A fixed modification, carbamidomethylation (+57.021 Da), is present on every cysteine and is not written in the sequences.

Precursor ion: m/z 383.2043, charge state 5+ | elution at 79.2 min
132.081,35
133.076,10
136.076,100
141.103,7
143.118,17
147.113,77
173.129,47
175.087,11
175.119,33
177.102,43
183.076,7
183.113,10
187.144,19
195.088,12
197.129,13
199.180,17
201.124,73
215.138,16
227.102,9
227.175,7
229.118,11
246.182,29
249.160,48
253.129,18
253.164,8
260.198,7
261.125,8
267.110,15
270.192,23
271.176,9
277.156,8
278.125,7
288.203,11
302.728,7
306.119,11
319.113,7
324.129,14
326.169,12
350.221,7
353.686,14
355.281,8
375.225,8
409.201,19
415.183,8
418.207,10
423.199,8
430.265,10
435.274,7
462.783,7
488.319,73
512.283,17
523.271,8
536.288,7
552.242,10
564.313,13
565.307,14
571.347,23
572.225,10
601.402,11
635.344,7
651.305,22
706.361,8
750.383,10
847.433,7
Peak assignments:
y1: 147.113
y2: 246.182
y3: 375.225
y4: 512.283
y6: 706.361
y6^2: 353.686
y7^2: 418.207
b6: 651.305
b7: 750.383
y7-H2O^2: 409.201
Proposed sequence: VN(deam)LEGHVLTIEGHHEVK [95%]
Modified residues: deamidation on N2; Monoisotopic mass: 1910.9850 Da; Precursor error: +0.0 ppm; Intensity explained: 19%; From protein: Stress-induced protein 1 (sip-1, Q20363); Protein positions: 69-85; Stretches of unproven order: V1-H6, L8-I10, G12-H13

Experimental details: Species listed for the study: Caenorhabditis elegans and Homo sapiens. The proteins underwent trypsin digestion. Acquisition: HCD on Q Exactive HF.